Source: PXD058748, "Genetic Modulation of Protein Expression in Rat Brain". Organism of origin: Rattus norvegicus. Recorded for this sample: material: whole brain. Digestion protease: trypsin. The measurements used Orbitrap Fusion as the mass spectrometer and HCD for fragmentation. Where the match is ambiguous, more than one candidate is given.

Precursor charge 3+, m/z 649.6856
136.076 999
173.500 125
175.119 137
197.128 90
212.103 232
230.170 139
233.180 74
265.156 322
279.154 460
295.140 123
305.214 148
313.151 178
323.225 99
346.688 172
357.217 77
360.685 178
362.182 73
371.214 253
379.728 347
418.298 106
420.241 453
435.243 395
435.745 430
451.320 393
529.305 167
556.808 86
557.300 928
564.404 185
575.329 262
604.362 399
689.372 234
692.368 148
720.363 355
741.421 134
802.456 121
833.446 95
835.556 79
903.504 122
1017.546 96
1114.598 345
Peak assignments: y(1) at 175.12; y(5) at 575.33; y(6) at 689.37; y(7) at 802.46; y(8) at 903.50; y(9) at 1017.55; y(10) at 1114.60; b(1) at 420.24; b(2) at 557.30; b(2)++ at 279.15; b(3) at 720.36; b(3)++ at 360.69; b(4) at 833.45; y(3)-NH3 at 362.18; a(2) at 529.31; a(3) at 692.37; internal PV at 197.13; internal PN at 212.10; internal PNT-H2O at 295.14; internal PNT at 313.15; Imm-Y at 136.08; whole tag at 305.21
Sequence: (tmtpro)-DHYIPNTINPVFGR (0.99)
PTMs: a TMTpro tag on the N-terminus
Molecular formula: C83[13C]7H136N22[15N]2O24
Matched intensity: 61%
Backbone bonds with an ion: 10 of 13
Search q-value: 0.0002
Species: Rattus norvegicus